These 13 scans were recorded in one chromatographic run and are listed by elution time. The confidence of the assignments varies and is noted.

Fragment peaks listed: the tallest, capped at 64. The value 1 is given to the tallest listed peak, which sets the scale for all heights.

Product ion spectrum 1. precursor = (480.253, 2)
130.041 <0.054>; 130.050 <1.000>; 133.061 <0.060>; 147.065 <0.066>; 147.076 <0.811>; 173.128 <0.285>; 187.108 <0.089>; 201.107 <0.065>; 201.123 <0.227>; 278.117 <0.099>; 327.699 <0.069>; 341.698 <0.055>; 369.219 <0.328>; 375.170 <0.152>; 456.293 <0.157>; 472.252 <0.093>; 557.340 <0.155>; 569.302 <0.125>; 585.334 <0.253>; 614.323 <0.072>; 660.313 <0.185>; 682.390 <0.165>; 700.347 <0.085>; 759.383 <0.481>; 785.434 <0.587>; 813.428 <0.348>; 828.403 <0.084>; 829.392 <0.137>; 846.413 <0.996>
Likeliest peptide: ISVREPMQ (confidence 99%)
Peak identities:
y1-NH3 130.050
y7 846.413
y1 147.076
a7 785.434
y6 759.383
b7 813.428
a2 173.128
b5 585.334
b2 201.123
y5 660.313
b6 682.390
b4 456.293
a5 557.340
y3 375.170
y7-NH3 829.392
y2 278.117
internal-SVRE 472.252
internal-SV 187.108
y7-H2O 828.403
b6(2+) 341.698

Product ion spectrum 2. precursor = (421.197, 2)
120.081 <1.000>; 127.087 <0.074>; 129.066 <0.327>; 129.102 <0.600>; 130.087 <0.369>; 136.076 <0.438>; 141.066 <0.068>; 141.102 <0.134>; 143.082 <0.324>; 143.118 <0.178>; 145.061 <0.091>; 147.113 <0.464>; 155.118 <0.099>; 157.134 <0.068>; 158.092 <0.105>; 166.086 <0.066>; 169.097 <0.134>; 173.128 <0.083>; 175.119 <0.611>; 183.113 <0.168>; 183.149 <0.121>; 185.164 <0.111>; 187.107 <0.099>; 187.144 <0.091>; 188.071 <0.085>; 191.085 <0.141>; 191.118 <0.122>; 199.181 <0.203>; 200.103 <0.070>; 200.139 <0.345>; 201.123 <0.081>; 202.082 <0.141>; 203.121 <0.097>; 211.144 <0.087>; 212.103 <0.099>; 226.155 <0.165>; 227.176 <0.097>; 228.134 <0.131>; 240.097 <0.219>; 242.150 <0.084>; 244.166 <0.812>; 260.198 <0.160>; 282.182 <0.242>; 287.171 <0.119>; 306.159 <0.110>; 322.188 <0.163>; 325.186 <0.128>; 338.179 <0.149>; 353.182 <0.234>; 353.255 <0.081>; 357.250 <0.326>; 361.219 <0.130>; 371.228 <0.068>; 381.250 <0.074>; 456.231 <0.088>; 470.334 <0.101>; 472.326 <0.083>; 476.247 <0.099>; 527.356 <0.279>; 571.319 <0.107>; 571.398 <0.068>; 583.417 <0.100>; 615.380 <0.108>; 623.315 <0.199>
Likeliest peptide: SMFDVSR (confidence 75%); or something else (confidence 25%)
Peak identities:
Imm-F 120.081
y1 175.119
y5 623.315
a2 191.085
y3 361.219
y1-NH3 158.092
y4 476.247

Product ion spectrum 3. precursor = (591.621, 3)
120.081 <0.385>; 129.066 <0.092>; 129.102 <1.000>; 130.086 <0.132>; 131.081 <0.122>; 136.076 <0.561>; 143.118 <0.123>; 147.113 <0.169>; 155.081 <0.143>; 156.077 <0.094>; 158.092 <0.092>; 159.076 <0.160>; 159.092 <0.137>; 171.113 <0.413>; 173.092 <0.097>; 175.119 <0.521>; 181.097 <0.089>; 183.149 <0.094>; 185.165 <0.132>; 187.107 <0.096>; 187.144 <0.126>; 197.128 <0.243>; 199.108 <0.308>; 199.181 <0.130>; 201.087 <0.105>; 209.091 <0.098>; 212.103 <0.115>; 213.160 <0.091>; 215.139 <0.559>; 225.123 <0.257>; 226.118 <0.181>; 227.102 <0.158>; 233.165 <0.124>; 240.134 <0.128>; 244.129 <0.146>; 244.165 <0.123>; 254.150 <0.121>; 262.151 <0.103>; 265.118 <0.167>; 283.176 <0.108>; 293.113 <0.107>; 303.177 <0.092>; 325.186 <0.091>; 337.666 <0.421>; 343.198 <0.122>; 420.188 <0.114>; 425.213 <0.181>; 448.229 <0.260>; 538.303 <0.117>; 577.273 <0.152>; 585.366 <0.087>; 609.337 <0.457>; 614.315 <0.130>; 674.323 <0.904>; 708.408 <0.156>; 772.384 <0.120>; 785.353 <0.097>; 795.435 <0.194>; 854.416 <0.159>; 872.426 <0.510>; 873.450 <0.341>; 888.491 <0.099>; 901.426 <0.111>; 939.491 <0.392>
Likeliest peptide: DKVDGVSAEPTPESWR (confidence 99%)
Peak identities:
y5 674.323
y1 175.119
y7 872.426
y5(2+) 337.666
y3 448.229
b2-H2O 226.118
y7-H2O 854.416
b2-NH3 227.102
y4 577.273
b2 244.129
Imm-W 159.092
b6 614.315
b3 343.198
b8 772.384
b9 901.426
y1-NH3 158.092
b3-H2O 325.186

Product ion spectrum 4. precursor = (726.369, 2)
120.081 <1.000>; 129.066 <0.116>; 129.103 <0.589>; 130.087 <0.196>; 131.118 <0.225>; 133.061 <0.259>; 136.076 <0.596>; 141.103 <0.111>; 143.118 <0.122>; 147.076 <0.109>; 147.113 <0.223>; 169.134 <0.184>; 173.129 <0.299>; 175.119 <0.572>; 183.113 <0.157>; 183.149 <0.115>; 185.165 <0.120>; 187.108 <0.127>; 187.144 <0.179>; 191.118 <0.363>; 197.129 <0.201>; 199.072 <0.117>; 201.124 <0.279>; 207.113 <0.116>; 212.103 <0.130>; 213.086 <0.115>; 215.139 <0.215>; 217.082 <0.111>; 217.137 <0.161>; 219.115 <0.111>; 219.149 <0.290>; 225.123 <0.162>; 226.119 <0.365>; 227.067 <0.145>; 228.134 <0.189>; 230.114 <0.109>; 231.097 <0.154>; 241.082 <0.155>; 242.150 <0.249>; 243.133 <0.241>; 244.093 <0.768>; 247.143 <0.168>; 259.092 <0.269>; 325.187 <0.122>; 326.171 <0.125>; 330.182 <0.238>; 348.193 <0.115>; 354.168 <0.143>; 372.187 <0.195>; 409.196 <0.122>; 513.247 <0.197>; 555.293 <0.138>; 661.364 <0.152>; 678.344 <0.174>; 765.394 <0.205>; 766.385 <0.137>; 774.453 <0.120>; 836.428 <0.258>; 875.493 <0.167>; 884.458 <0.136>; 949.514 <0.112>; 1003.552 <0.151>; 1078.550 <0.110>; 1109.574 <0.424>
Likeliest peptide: DQVPQFSQAIYR (confidence 45%); or something else (confidence 55%)
Peak identities:
Imm-F 120.081
b2 244.093
Imm-Y 136.076
y1 175.119
y9 1109.574
b2-NH3 227.067
y9(2+) 555.293
y7 884.458
internal-QVP 325.187
internal-AIY 348.193

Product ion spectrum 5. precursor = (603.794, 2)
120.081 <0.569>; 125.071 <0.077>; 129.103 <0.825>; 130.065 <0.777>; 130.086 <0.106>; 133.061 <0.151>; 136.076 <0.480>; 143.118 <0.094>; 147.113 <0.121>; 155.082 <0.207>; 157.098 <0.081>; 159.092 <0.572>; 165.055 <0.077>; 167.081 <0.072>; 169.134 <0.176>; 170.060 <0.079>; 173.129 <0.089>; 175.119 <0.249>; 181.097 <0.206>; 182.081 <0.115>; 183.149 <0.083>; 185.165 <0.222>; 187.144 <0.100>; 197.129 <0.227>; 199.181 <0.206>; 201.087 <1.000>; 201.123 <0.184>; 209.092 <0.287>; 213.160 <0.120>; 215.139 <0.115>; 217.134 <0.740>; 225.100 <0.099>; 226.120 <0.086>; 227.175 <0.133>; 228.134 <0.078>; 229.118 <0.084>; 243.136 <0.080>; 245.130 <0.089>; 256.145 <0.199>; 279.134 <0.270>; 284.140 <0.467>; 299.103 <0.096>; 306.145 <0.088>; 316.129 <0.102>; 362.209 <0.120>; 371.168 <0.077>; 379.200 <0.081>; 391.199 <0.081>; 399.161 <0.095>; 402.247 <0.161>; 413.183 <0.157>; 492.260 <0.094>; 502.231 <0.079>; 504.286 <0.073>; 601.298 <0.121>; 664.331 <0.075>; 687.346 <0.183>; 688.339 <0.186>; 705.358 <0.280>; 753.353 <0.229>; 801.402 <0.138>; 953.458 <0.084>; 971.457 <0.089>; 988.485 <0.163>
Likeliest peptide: KFDLNSPWEA (confidence 80%); or something else (confidence 20%)
Peak identities:
y2-H2O 201.087
Imm-W 159.092
Imm-F 120.081
b6 705.358
b6-NH3 688.339
b6-H2O 687.346
b8 988.485
internal-PWE 413.183
b5-NH3 601.298
b8-NH3 971.457
b3 391.199
y4 502.231
b4 504.286

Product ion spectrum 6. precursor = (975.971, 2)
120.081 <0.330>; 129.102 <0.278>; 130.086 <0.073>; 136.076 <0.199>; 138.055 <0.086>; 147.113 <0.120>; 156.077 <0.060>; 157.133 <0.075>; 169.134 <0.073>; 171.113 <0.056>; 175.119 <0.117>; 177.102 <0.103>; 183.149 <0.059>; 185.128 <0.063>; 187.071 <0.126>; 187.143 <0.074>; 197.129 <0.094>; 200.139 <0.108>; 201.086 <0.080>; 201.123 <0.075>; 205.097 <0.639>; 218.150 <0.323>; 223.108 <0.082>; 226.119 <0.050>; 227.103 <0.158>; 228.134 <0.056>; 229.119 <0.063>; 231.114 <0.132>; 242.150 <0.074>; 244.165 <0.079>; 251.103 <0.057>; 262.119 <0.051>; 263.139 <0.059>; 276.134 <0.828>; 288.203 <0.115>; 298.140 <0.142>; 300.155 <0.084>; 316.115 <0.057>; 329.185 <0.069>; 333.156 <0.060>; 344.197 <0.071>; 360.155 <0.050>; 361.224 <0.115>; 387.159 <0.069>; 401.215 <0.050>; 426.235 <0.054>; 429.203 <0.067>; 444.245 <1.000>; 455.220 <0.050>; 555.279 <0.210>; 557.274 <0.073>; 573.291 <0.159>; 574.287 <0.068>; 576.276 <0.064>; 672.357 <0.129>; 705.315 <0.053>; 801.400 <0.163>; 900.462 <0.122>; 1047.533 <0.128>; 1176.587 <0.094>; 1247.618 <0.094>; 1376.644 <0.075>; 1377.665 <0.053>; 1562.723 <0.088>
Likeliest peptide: FGALGEEAEFVEVEPEAK (confidence 99%)
Peak identities:
y4 444.245
b3 276.134
b2 205.097
Imm-F 120.081
y2 218.150
y1-H2O 129.102
y5-H2O 555.279
y7 801.400
y5 573.291
internal-EP 227.103
internal-PEA 298.140
y6 672.357
y9 1047.533
internal-GE 187.071
y8 900.462
y1 147.113
y2-H2O 200.139
a2 177.102
y11 1247.618
y10 1176.587
y14 1562.723
internal-LGE 300.155
internal-EA 201.086
internal-AL-CO 157.133
y2-NH3 201.123
internal-GAL 242.150
y1-NH3 130.086
b6-H2O 557.274
y3-H2O 329.185
internal-VE 229.119
internal-AL 185.128
internal-GEE 316.115
internal-LG 171.113
y4-H2O 426.235

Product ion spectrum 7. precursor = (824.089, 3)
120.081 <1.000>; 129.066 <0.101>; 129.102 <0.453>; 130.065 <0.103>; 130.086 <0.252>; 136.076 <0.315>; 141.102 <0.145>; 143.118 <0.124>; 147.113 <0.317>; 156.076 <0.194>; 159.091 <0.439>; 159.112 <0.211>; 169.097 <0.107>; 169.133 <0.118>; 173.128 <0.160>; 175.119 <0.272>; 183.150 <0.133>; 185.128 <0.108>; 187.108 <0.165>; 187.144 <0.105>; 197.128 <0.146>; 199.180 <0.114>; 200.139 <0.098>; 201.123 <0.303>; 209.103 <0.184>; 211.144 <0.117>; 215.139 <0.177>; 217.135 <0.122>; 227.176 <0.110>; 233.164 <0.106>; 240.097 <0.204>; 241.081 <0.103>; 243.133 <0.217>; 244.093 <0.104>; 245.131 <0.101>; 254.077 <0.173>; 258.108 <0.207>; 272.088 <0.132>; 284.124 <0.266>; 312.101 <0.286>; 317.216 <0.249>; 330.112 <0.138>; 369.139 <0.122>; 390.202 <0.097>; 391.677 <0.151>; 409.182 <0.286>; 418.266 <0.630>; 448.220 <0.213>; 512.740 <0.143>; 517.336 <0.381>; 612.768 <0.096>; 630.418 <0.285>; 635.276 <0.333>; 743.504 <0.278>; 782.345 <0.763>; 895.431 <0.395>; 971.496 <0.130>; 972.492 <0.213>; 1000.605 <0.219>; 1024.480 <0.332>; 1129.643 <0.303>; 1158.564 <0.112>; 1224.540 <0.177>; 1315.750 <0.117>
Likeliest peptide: HAEAPEFIEMSVEQEILVTGIK (confidence 99%)
Peak identities:
Imm-F 120.081
b7 782.345
y4 418.266
y1-H2O 129.102
b8 895.431
y5 517.336
b6 635.276
b9 1024.480
y1 147.113
y4-NH3(2+) 201.123
y10 1129.643
b4 409.182
y6 630.418
y7 743.504
y1-NH3 130.086
y3 317.216
y9 1000.605
internal-IE 243.133
b8(2+) 448.220
y3(2+) 159.112
internal-EQ 258.108
internal-EQ-H2O 240.097
b2 209.103
internal-IE-CO 215.139
b11-H2O 1224.540
internal-SV 187.108
b7(2+) 391.677
internal-AP-CO 141.102
b9(2+) 512.740
y12 1315.750
internal-IL-CO 199.180
internal-IL 227.176
internal-AP 169.097
internal-EFI 390.202
b11-H2O(2+) 612.768

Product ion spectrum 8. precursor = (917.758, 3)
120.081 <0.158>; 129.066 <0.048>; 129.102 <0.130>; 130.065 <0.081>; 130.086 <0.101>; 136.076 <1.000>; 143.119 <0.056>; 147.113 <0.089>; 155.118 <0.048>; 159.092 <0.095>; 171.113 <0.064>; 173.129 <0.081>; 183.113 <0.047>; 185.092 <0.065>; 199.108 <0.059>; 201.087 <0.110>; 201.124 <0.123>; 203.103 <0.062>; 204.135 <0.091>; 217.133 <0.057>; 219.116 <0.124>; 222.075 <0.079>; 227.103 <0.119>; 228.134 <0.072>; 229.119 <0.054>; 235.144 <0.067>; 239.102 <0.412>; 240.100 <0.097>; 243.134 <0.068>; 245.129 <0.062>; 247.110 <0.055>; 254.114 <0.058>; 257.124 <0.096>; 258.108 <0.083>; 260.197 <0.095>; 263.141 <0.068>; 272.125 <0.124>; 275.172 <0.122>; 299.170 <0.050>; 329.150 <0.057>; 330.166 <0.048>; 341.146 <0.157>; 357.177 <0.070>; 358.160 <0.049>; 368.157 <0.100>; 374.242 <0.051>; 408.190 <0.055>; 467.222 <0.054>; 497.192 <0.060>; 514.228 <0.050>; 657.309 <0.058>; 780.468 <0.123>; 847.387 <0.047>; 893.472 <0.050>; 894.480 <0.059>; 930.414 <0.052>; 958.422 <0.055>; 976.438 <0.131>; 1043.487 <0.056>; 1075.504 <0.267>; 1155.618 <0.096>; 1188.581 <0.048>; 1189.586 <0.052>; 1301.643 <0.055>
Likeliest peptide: VAEDLESEGLMAEEVQAVQQQEVYG (confidence 80%); or something else (confidence 20%)
Peak identities:
Imm-Y 136.076
y2 239.102
internal-EVQ 357.177
b2 171.113
b6 657.309
a2 143.119
b10 1043.487
y4 467.222
b9 930.414
internal-QQQE 514.228
internal-VQA 299.170
internal-EDL 358.160
internal-LES 330.166

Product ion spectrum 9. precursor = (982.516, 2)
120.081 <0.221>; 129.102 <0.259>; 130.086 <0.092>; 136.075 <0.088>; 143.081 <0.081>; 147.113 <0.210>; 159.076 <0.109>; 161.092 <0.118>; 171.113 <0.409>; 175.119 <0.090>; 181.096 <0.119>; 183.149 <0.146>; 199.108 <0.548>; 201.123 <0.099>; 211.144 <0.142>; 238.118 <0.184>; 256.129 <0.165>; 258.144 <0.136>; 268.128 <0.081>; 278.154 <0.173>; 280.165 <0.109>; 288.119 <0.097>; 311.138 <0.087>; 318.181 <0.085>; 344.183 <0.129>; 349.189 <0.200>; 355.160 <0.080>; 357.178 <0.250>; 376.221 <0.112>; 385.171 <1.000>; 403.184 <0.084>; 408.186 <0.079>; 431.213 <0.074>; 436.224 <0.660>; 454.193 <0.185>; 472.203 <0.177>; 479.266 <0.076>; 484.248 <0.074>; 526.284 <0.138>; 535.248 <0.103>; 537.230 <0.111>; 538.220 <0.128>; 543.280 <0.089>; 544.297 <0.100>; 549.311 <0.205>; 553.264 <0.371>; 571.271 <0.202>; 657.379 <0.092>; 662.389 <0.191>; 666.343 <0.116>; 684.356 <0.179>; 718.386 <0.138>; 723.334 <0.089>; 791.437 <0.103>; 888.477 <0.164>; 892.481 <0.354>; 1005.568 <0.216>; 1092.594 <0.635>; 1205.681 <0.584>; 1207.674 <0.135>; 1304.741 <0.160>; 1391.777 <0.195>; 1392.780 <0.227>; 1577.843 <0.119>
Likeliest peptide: STPTGESVISITELISAMK (confidence 99%)
Peak identities:
internal-PTGE 385.171
y4 436.224
y10 1092.594
y11 1205.681
y8 892.481
y1-H2O 129.102
internal-TPTG 357.178
y13 iso1 1392.780
y9 1005.568
y1 147.113
y5 549.311
internal-PTGESV 571.271
y3 349.189
y13 1391.777
y6 662.389
internal-PTG-H2O 238.118
internal-PTGES 472.203
y2 278.154
internal-PTG 256.129
y17(2+) 888.477
y12 1304.741
a3 258.144
internal-ITE 344.183
y15 1577.843
a2 161.092
y7 791.437
internal-TGE 288.119
y1-NH3 130.086
b3-H2O 268.128
internal-SITE 431.213

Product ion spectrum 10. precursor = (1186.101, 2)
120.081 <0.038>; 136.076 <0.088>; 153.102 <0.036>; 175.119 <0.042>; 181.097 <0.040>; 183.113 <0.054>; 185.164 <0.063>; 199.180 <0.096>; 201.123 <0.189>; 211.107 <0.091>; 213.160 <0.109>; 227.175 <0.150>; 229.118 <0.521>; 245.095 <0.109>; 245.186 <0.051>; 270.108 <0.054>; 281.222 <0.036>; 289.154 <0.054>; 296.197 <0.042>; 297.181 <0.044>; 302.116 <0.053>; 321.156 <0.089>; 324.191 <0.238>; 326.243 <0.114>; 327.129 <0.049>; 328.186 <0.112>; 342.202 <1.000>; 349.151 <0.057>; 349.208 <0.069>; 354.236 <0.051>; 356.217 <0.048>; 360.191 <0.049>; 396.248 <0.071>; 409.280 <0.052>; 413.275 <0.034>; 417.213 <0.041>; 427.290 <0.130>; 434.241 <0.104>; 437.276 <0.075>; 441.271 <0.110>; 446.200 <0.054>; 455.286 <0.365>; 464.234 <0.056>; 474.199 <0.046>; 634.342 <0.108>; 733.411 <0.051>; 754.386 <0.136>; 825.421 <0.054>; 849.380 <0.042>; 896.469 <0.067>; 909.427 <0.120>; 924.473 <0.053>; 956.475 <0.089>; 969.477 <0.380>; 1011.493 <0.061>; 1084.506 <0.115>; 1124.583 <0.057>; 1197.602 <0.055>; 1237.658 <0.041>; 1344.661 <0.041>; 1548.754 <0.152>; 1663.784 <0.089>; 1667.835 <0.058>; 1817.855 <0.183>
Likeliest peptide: EVLLVPGN(deam)GFFIDGSAPTSFFR (confidence 90%)
Peak identities:
b3 342.202
b2 229.118
y9 969.477
b4 455.286
b3-H2O 324.191
a2 201.123
y17 1817.855
y14 1548.754
internal-LL 227.175
y6 754.386
a4 427.290
y17(2+) 909.427
y10 1084.506
internal-VLL 326.243
internal-VL 213.160
internal-LL-CO 199.180
b2-H2O 211.107
y15 1663.784
b4-H2O 437.276
internal-VL-CO 185.164
y11 1197.602
internal-PGN(deam) 270.108
y7 825.421
internal-PGN(deam)G 327.129
internal-PGN(deam)GF 474.199
y1 175.119
y12 1344.661
Imm-F 120.081

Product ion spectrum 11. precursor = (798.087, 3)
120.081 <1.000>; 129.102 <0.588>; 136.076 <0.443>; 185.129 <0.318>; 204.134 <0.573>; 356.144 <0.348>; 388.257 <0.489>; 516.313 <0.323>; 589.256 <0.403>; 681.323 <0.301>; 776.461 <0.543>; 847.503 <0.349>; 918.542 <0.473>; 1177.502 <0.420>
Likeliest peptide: EPPEETDGPPGAIALAAFLQALGK (confidence 90%)
Peak identities:
Imm-F 120.081
y1-H2O 129.102
y2 204.134
y7 776.461
y4 388.257
y9 918.542
b12 1177.502
y8 847.503
internal-PEE 356.144
y5 516.313
internal-AI 185.129

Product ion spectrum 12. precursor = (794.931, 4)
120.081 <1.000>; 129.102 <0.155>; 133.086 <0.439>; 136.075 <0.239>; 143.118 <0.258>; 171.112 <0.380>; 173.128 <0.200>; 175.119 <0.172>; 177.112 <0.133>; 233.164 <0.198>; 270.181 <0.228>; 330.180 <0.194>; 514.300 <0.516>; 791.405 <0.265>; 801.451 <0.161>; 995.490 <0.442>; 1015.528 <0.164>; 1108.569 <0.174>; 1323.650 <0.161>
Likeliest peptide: AVVAEFLAMTLFVFISIGSALGFNYPLER via the M+1 peak (confidence 90%)
Peak identities:
Imm-F 120.081
y4 514.300
y8 995.490
b2 171.112
y6 791.405
a2 143.118
Imm-Y 136.075
b3 270.181
y5-H2O(2+) 330.180
y9 1108.569
y1 175.119
y18(2+) 1015.528
y12 1323.650
b8 801.451

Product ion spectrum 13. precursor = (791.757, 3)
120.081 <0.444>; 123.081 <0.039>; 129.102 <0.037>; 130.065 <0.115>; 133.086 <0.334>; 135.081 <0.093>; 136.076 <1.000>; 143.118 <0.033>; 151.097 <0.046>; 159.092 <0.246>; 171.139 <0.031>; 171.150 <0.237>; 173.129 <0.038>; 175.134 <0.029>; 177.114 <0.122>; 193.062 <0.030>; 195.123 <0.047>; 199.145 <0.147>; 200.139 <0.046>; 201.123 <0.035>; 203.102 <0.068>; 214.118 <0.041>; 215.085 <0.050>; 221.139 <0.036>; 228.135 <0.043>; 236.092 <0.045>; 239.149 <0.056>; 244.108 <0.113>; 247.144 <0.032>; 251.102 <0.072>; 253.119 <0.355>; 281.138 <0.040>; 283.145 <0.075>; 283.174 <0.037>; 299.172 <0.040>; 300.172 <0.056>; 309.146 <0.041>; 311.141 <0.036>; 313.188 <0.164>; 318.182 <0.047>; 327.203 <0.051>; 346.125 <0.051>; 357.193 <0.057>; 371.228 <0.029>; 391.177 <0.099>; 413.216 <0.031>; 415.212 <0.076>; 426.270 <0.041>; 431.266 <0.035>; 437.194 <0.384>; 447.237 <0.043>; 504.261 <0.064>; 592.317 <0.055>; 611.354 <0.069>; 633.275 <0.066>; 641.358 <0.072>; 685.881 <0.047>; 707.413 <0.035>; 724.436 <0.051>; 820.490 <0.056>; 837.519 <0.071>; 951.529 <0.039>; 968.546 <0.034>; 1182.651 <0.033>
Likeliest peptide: VVNLNALLMMTVAVFLWGFYA via the M+1 peak (confidence 90%)
Peak identities:
Imm-Y 136.076
Imm-F 120.081
y2 253.119
Imm-W 159.092
a2 171.150
b3 313.188
b2 199.145
internal-WG 244.108
internal-WGF 391.177
internal-FY-CO 283.145
b8 837.519
b6 611.354
internal-FLWG 504.261
internal-LWG 357.193
internal-LW 300.172
b8-NH3 820.490
internal-VNL 327.203
b7 724.436
internal-AVF 318.182
internal-NL-CO 200.139
internal-FLW 447.237
internal-NL 228.135
internal-VN 214.118
b4 426.270
internal-LNA 299.172
b9-NH3 951.529
internal-TV-CO 173.129
internal-FY 311.141
internal-TV 201.123
internal-AVFL 431.266
b7-NH3 707.413
b11-H2O 1182.651
internal-VF 247.144
internal-NLNA 413.216
internal-TVAV 371.228

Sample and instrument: The biological source of the sample is Mus musculus. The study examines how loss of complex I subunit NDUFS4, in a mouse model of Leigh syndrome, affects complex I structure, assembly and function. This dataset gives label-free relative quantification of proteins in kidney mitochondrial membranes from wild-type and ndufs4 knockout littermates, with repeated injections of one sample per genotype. Sample details: material: kidney mitochondrial membranes; genotype: wild type; health: healthy; time: age 4-5 weeks. Digested with trypsin. Run on Q Exactive HF, fragmented with HCD.